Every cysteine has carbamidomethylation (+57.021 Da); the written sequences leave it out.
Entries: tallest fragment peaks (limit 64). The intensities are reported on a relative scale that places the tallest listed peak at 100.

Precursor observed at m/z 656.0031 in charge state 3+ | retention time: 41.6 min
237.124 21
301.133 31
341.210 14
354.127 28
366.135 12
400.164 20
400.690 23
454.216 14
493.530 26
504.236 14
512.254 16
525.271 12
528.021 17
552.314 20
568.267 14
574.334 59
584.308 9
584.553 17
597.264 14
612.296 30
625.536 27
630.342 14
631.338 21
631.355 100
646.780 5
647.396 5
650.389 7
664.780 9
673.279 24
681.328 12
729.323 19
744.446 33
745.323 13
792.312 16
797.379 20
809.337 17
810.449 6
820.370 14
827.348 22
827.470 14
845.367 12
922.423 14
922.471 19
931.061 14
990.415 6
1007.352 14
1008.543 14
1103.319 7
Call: TAQDGAAETLYTLGTAINR [high, 90%]
Formula: C83H136N24O31 | Precursor error: +3.6 ppm | Share of listed intensity explained: 29% | Cleavages seen: 5 of 18
Interpreted peaks: y6 631.355 | y5 574.334 | y7 744.446 | y10-18(2+) 552.314 | b7-18 597.264 | y9 1008.543 | y8-18 827.470 | b9 845.367

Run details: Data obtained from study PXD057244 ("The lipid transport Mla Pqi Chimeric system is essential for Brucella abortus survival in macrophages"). The sample was obtained from Brucella abortus. Sample details: material: cell lysate; extract: Strep-tag affinity pull-down of MpcA (MagStrep XT beads). The sample was digested using trypsin. Recorded on timsTOF Pro.